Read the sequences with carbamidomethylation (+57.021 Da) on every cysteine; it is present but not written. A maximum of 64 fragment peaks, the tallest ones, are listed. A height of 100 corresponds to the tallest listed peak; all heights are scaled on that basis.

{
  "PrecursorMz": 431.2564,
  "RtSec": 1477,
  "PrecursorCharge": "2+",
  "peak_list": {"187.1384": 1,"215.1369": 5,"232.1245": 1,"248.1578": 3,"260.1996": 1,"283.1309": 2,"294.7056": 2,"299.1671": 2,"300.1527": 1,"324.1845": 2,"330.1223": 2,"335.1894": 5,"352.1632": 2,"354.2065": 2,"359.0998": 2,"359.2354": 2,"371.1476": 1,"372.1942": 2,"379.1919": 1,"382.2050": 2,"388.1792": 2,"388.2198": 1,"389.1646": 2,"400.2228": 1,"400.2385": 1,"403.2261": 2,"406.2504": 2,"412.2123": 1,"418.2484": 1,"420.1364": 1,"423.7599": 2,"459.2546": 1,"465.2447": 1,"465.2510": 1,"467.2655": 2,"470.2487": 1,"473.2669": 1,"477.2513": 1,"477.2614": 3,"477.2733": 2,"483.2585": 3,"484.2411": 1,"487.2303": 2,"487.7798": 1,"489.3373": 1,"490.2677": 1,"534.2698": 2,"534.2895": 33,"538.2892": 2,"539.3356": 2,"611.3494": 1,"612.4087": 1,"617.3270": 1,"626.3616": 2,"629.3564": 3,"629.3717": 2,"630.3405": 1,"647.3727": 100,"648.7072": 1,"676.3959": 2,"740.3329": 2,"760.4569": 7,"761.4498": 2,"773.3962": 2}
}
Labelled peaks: 215.1369 b_2; 248.1578 y_2; 324.1845 y_6(2+); 388.2198 y_4-H2O; 534.2895 y_5; 629.3564 y_6-H2O; 630.3405 y_6-NH3; 647.3727 y_6; 760.4569 y_7
Ranking:
1. TLIQSAKT: good, 90%
PTMs: none; Formula: C37H68N10O13; Calculated mass: 860.4967 Da; Intensity explained: 62%; Bonds covered: 4 of 7; From protein: Phosphoglycerate kinase (NEF87_004365, A0ABY6HXD5); Residues: 311-318; Organism: Candidatus Lokiarchaeum; Specificity: one end was not made by the enzyme

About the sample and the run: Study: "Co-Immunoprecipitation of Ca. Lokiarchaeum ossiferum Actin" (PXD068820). Origin (species): Candidatus Lokiarchaeum ossiferum. Conditions of this sample: material: formaldehyde-crosslinked cell lysate; treatment: anti-Lokiactin antibody pull-down; extract: immunoprecipitation, on-bead digest. The digest was prepared with trypsin. Tandem mass spectra were obtained on timsTOF HT.